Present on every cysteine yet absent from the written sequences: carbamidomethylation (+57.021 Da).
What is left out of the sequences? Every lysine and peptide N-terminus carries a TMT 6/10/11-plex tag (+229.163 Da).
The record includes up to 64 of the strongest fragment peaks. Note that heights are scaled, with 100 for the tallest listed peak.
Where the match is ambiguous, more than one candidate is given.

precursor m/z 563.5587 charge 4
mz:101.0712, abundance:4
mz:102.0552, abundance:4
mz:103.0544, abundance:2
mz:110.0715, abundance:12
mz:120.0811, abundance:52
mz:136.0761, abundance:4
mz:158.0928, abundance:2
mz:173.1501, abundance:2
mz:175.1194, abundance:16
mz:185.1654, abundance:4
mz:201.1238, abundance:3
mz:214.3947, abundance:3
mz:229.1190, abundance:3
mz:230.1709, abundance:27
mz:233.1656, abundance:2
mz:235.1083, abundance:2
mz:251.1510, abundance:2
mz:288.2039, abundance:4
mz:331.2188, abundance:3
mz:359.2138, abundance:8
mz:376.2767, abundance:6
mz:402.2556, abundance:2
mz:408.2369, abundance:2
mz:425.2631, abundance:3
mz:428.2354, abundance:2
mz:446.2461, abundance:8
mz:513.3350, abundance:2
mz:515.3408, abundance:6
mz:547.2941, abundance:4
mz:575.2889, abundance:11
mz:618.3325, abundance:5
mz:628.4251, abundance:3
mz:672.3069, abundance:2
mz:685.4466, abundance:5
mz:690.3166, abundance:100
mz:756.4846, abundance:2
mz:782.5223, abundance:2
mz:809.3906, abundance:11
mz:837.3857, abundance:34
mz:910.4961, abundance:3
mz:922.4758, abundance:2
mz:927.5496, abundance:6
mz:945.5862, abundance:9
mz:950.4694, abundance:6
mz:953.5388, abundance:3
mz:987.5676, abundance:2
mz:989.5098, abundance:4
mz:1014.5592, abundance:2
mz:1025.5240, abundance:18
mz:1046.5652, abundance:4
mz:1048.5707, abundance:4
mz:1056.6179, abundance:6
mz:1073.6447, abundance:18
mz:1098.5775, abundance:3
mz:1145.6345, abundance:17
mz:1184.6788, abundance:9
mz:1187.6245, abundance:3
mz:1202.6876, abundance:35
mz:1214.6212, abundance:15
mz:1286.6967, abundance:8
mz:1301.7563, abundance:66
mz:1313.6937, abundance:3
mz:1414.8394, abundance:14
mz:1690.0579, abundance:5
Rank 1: ESEDFIVEQYKHLR, 0.99
PTMs: only the fixed ones | Elemental formula: C96[13C]8H161N23[15N]2O30 | Calculated mass: 2250.2050 Da | Bond coverage: 13 of 13 | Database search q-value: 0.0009 | Protein match: DNA replication licensing factor MCM6 (MCM6, Q14566) | Taxon: Homo sapiens | Measured neutral mass: 2250.206 Da | Residues whose order the peaks leave open: none
Peak labels:
mz:101.0712, abundance:4, ion:imm. Q
mz:102.0552, abundance:4, ion:imm. E
mz:103.0544, abundance:2, ion:?
mz:110.0715, abundance:12, ion:imm. H
mz:120.0811, abundance:52, ion:imm. F
mz:136.0761, abundance:4, ion:imm. Y
mz:158.0928, abundance:2, ion:y1-NH3
mz:173.1501, abundance:2, ion:?
mz:175.1194, abundance:16, ion:y1
mz:185.1654, abundance:4, ion:?
mz:201.1238, abundance:3, ion:int(VE-CO)
mz:214.3947, abundance:3, ion:?
mz:229.1190, abundance:3, ion:int(VE)
mz:230.1709, abundance:27, ion:cleaved tag
mz:233.1656, abundance:2, ion:?
mz:235.1083, abundance:2, ion:?
mz:251.1510, abundance:2, ion:int(HL)
mz:288.2039, abundance:4, ion:y2
mz:331.2188, abundance:3, ion:a1
mz:359.2138, abundance:8, ion:b1
mz:376.2767, abundance:6, ion:?
mz:402.2556, abundance:2, ion:?
mz:408.2369, abundance:2, ion:y3-NH3
mz:425.2631, abundance:3, ion:y3
mz:428.2354, abundance:2, ion:b2-H2O
mz:446.2461, abundance:8, ion:b2
mz:513.3350, abundance:2, ion:?
mz:515.3408, abundance:6, ion:?
mz:547.2941, abundance:4, ion:a3
mz:575.2889, abundance:11, ion:b3
mz:618.3325, abundance:5, ion:?
mz:628.4251, abundance:3, ion:?
mz:672.3069, abundance:2, ion:b4-H2O
mz:685.4466, abundance:5, ion:?
mz:690.3166, abundance:100, ion:b4
mz:756.4846, abundance:2, ion:?
mz:782.5223, abundance:2, ion:y4
mz:809.3906, abundance:11, ion:a5
mz:837.3857, abundance:34, ion:b5
mz:910.4961, abundance:3, ion:?
mz:922.4758, abundance:2, ion:a6
mz:927.5496, abundance:6, ion:?
mz:945.5862, abundance:9, ion:y5
mz:950.4694, abundance:6, ion:b6
mz:953.5388, abundance:3, ion:?
mz:987.5676, abundance:2, ion:?
mz:989.5098, abundance:4, ion:?
mz:1014.5592, abundance:2, ion:?
mz:1025.5240, abundance:18, ion:?
mz:1046.5652, abundance:4, ion:?
mz:1048.5707, abundance:4, ion:?
mz:1056.6179, abundance:6, ion:y6-NH3
mz:1073.6447, abundance:18, ion:y6
mz:1098.5775, abundance:3, ion:?
mz:1145.6345, abundance:17, ion:?
mz:1184.6788, abundance:9, ion:y7-H2O
mz:1187.6245, abundance:3, ion:?
mz:1202.6876, abundance:35, ion:y7
mz:1214.6212, abundance:15, ion:?
mz:1286.6967, abundance:8, ion:?
mz:1301.7563, abundance:66, ion:y8
mz:1313.6937, abundance:3, ion:?
mz:1414.8394, abundance:14, ion:y9
mz:1690.0579, abundance:5, ion:?

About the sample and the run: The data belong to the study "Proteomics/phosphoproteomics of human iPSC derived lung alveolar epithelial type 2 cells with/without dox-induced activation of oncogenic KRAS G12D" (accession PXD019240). The biological material was derived from Homo sapiens. The protein sample was treated with trypsin for digestion. Measurements were performed with Q Exactive HF-X as the instrument. The software merged each recognised isotope cluster into one peak at charge 1.